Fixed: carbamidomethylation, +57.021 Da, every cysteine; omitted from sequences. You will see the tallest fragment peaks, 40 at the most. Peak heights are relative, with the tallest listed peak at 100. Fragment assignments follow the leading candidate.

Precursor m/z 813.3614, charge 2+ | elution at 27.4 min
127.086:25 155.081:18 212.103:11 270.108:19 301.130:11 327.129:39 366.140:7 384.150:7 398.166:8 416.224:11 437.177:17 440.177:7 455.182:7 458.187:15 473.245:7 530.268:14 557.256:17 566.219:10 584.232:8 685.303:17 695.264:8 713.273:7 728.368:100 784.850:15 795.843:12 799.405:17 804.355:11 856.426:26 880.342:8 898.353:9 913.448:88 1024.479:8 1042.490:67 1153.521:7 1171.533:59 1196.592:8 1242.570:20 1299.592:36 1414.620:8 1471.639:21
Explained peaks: 416.224 is y4, 473.245 is y5, 530.268 is y6, 728.368 is y8, 799.405 is y9, 856.426 is y10, 913.448 is y11, 1042.490 is y12, 1171.533 is y13, 1242.570 is y14, 1299.592 is y15, 1414.620 is y16, 1471.639 is y17, 784.850 is y18^2, 155.081 is b2, 212.103 is b3, 327.129 is b4, 384.150 is b5, 584.232 is b7, 713.273 is b8, 898.353 is b11, 1024.479 is y12-H2O, 1153.521 is y13-H2O, 366.140 is b5-H2O, 437.177 is b6-H2O, 566.219 is b7-H2O, 695.264 is b8-H2O, 880.342 is b11-H2O, 127.086 is a2, 804.355 is precursor-H2O^2, 270.108 is int(PGD), 398.166 is int(PGDGA)
Possible peptides:
- GPGDGAEEGGAPTGGPGSR, very high
Theoretical neutral mass: 1624.7077 Da; Bond coverage: 14 of 18; Source protein: Cell cycle exit and neuronal differentiation 1 (CEND1, Q08DC9); Measured neutral mass: 1624.708 Da; Order taken from the database: P12-T13, P16-R19

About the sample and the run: This one is from Bos taurus. Sample details: material: rod outer segment membranes. Protease for the digest: trypsin. For these measurements the instrument was Orbitrap Exploris 480 and fragmentation was done by HCD.